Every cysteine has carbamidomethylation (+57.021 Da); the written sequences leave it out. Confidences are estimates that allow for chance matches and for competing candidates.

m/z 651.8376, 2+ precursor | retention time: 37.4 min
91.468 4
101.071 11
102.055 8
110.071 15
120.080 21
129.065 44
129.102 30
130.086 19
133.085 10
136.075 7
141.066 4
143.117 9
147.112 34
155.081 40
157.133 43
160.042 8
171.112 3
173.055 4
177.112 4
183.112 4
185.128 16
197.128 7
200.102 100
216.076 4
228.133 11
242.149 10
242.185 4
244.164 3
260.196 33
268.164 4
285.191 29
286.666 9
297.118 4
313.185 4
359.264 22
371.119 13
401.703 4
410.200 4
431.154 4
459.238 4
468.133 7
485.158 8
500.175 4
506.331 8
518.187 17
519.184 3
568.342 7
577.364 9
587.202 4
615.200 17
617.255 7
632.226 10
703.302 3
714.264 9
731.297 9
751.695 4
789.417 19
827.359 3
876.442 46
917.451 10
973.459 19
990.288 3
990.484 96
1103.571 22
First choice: AGALNSN(-17.03)DAFVLK [75%]
Observed mass: 1301.661 Da
Assignments:
91.468 4 none
101.071 11 a_2
102.055 8 none
110.071 15 none
120.080 21 imm(F)
129.065 44 b_2
129.102 30 y_1-H2O
130.086 19 y_1-NH3
133.085 10 none
136.075 7 none
141.066 4 none
143.117 9 none
147.112 34 y_1
155.081 40 none
157.133 43 AL-CO internal
160.042 8 none
171.112 3 none
173.055 4 none
177.112 4 none
183.112 4 none
185.128 16 AL internal
197.128 7 none
200.102 100 b_3
216.076 4 none
228.133 11 LN internal
242.149 10 GAL internal
242.185 4 y_2-H2O
244.164 3 none
260.196 33 y_2
268.164 4 none
285.191 29 a_4
286.666 9 none
297.118 4 none
313.185 4 b_4
359.264 22 y_3
371.119 13 SN(-17.03)DA internal
401.703 4 none
410.200 4 b_5-NH3
431.154 4 N(-17.03)DAF internal
459.238 4 none
468.133 7 none
485.158 8 none
500.175 4 none
506.331 8 y_4
518.187 17 none
519.184 3 none
568.342 7 none
577.364 9 y_5
587.202 4 none
615.200 17 none
617.255 7 none
632.226 10 none
703.302 3 none
714.264 9 none
731.297 9 none
751.695 4 none
789.417 19 y_7
827.359 3 none
876.442 46 y_8
917.451 10 none
973.459 19 y_9-NH3
990.288 3 none
990.484 96 y_9
1103.571 22 y_10

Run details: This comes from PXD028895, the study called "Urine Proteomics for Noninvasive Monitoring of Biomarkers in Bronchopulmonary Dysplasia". Sample organism: Homo sapiens. Experimental condition: material: urine; time: within 72 hours of birth; extract: MStern Blotting tryptic digest. Proteolysis was carried out with trypsin. Mass spectrometer: Q Exactive. Fragmentation method: HCD.